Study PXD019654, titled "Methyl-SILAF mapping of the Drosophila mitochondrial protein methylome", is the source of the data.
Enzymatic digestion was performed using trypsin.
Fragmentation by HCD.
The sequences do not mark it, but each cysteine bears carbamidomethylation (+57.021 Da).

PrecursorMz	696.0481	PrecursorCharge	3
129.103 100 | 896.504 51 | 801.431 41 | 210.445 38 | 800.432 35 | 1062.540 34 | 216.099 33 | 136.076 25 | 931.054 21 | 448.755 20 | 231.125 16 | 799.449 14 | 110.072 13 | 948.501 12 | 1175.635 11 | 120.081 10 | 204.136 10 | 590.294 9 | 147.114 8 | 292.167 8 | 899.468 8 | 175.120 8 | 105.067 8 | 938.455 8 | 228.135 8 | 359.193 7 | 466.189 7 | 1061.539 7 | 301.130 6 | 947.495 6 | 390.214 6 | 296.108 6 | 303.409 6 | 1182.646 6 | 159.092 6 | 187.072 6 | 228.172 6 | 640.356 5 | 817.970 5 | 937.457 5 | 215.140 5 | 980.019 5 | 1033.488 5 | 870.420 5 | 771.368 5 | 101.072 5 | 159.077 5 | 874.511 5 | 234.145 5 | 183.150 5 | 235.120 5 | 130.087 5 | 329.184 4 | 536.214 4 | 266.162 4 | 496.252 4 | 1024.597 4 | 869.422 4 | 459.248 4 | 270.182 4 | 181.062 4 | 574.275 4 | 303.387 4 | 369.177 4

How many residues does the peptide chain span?
Length: 17 residues.

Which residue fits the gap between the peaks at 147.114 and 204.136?
Subtraction gives 57.022, which matches the residue mass of glycine (G) (57.021).

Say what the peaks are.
{"101.072": "Q immonium", "110.072": "H immonium", "129.103": "y(1)-18", "130.087": "y(1)-17", "136.076": "Y immonium", "147.114": "y(1)", "159.092": "W immonium", "204.136": "y(2)", "266.162": "b(2)", "390.214": "y(3)", "448.755": "y(8)^2", "799.449": "y(7)", "896.504": "y(8)", "899.468": "b(7)", "1024.597": "y(9)", "1062.540": "b(8)"}

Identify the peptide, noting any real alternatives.
KHYLEEVYKPPAQLWGK, high, 99%
Probably mixed in: SQINFPIGGATER, charge 2, m/z 695.36; its peaks: y(1) 175.120, b(2) 216.099, b(3) 329.184, b(5) 590.294, b(7) 800.432, y(9) 947.495, y(10) 1061.539